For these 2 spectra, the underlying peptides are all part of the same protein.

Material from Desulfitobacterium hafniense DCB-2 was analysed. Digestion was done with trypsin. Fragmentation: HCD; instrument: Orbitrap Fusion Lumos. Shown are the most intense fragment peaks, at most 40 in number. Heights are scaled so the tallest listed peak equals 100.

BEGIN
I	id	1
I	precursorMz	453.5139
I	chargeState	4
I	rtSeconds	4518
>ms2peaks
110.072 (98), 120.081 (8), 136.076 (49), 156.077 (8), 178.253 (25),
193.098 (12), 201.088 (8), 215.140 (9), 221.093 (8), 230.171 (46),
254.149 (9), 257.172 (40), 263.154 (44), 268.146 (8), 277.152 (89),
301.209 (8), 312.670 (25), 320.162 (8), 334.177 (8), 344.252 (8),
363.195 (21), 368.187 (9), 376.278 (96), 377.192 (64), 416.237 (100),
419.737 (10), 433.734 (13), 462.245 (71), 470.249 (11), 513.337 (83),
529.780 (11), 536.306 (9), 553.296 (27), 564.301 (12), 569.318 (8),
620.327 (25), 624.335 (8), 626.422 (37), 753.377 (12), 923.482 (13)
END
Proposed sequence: (tmt)-AN(deam)HAEIGYVLHK(tmt)
Certainty: high, 99%
Assignments: 376.278 y1 | 513.337 y2 | 257.172 y2(2+) | 626.422 y3 | 301.209 b1 | 416.237 b2 | 553.296 b3 | 277.152 b3(2+) | 624.335 b4 | 312.670 b4(2+) | 753.377 b5 | 377.192 b5(2+) | 433.734 b6(2+) | 923.482 b7 | 462.245 b7(2+) | 268.146 b3-H2O(2+) | 368.187 b5-H2O(2+) | 193.098 internal GY-CO | 201.088 internal AE | 221.093 internal GY | 320.162 internal GYV | 334.177 internal IGY | 110.072 H immonium | 136.076 Y immonium | 230.171 cleaved tag

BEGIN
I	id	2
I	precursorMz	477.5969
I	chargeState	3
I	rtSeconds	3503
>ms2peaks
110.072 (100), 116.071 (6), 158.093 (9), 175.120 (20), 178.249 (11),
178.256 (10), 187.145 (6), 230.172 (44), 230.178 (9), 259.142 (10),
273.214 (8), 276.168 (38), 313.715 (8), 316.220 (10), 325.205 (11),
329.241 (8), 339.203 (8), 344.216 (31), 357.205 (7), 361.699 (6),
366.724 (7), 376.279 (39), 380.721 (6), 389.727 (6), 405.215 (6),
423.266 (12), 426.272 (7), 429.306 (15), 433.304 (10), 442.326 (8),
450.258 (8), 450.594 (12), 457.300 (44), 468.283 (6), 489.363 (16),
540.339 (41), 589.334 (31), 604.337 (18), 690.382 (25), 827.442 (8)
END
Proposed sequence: (tmt)-NLM(ox)HTLAETR
Certainty: high, 99%
Assignments: 175.120 y1 | 276.168 y2 | 405.215 y3 | 589.334 y5 | 690.382 y6 | 827.442 y7 | 344.216 b1 | 457.300 b2 | 604.337 b3 | 158.093 y1-NH3 | 259.142 y2-NH3 | 540.339 b3-CH4SO | 316.220 a1 | 429.306 a2 | 110.072 H immonium | 230.172 cleaved tag

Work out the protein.
GCN5-related N-acetyltransferase (Dhaf_2123, B8FS21).

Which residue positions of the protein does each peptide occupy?
NLMHTLAETR (43-52), ANHAEIGYVLHK (93-104).

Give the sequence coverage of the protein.
The coverage comes to 22 of 179 residues, or 12%.